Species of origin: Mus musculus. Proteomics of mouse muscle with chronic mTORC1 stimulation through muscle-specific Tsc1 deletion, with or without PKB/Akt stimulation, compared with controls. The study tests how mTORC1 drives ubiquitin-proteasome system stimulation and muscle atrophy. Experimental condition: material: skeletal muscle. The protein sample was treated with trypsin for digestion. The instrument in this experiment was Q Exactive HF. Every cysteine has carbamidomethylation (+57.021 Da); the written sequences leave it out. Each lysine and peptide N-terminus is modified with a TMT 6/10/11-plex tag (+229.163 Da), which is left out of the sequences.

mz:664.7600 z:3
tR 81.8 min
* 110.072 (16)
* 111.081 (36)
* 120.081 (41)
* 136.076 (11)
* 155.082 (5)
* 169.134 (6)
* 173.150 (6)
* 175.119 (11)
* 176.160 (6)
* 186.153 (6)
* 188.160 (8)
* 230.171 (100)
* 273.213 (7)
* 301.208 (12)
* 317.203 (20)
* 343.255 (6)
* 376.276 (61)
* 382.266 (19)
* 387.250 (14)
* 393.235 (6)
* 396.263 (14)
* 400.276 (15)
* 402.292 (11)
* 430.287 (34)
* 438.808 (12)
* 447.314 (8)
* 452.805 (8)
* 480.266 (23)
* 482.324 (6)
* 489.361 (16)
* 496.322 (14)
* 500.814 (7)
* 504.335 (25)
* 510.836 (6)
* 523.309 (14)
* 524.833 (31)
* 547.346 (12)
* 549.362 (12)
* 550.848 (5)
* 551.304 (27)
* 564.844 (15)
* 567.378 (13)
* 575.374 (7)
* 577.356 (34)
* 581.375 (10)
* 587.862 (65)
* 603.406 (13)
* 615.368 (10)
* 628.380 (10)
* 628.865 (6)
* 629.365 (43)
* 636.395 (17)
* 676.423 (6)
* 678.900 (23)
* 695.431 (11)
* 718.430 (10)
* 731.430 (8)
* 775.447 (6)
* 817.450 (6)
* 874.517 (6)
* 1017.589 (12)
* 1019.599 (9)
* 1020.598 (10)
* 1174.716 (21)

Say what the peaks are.
376.276	y1
489.361	y2
603.406	y3
718.430	y4
396.263	b3^2
452.805	b4^2
496.322	b5^2
524.833	b6^2
581.375	b7^2
695.431	b9^2
120.081	F immonium
230.171	tag ion

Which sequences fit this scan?
KGFLSGLLDNIK
Confidence: 90%

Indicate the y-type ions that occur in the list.
y1, y2, y3 and y4.

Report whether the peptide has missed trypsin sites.
1: after K1.

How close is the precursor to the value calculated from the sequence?
The calculated m/z equals 664.7535; accordingly, the error equals +9.7 ppm.

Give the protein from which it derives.
Mitochondrial import inner membrane translocase subunit TIM44 (Timm44, O35857), residues 57 to 68.